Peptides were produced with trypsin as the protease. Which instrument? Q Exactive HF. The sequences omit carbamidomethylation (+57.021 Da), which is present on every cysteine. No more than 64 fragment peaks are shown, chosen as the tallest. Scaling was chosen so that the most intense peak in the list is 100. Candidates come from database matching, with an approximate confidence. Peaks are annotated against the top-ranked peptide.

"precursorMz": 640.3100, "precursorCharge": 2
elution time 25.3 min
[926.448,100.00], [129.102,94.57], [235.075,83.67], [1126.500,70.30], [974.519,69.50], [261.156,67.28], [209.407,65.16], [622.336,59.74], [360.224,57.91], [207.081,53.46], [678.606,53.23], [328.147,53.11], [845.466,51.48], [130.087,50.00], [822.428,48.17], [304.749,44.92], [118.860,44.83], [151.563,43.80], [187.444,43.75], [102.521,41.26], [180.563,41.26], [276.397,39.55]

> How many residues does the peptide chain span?
11 residues in total.

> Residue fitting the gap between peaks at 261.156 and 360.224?
Spacing 99.068 -> valine (V), residue mass 99.068.

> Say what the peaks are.
129.10: y1-H2O; 130.09: y1-NH3; 207.08: a2; 235.08: b2; 261.16: y2; 360.22: y3; 845.47: y7; 974.52: y8

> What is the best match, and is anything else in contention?
M[+15.9949]SAEDIEKVNK
Confidence: 0.90

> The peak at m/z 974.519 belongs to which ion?
mz=974.519; ion=y8; description=the last 8 residues (EDIEKVNK), charge 1+

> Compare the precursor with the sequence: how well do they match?
With a calculated m/z of 640.3136, the error comes to -5.6 ppm.

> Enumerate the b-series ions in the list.
b2.